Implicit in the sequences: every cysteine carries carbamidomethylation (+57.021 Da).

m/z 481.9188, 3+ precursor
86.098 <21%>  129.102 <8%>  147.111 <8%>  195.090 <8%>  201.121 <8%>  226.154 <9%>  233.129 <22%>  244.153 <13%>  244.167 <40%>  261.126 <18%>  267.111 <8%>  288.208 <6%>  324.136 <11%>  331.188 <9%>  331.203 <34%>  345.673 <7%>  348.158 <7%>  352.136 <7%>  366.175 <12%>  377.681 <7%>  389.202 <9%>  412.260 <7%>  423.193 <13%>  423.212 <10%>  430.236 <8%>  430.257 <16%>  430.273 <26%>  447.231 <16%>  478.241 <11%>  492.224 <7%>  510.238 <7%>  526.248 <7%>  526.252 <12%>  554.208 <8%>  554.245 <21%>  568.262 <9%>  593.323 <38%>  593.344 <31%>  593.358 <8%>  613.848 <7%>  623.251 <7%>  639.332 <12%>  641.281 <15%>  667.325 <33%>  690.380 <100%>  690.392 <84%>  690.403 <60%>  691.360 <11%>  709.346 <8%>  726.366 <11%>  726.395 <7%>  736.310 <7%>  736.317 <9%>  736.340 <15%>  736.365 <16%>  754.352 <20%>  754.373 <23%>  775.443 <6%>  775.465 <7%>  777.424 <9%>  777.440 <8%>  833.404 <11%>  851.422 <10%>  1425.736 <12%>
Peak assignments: 147.111 = y1, 244.167 = y2, 331.203 = y3, 430.273 = y4, 593.323 = y5, 690.380 = y6, 777.424 = y7, 389.202 = y7^2, 366.175 = b3, 423.193 = b4, 554.245 = b5, 667.325 = b6, 754.352 = b7, 377.681 = b7^2, 851.422 = b8, 129.102 = y1-H2O, 226.154 = y2-H2O, 412.260 = y4-H2O, 348.158 = b3-H2O, 736.340 = b7-H2O, 833.404 = b8-H2O, 201.121 = a2, 526.248 = a5, 639.332 = a6, 726.366 = a7, 195.090 = internal HG, 233.129 = internal PY-CO, 261.126 = internal PY, 267.111 = internal EH, 324.136 = internal EHG, 447.231 = internal SPYV, 86.098 = imm(L/I)
Ranking:
1. VEHGMLSPYVSPK 99%
Molecular formula: C65H102N16O19S
Calculated monoisotopic mass: 1442.7228 Da
Error: +8.2 ppm
Cleavages seen: 10 of 12
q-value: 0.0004
Measured neutral mass: 1442.735 Da

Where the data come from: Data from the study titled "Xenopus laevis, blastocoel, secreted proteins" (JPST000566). The sample under study is from Xenopus laevis. Protein cleavage by trypsin.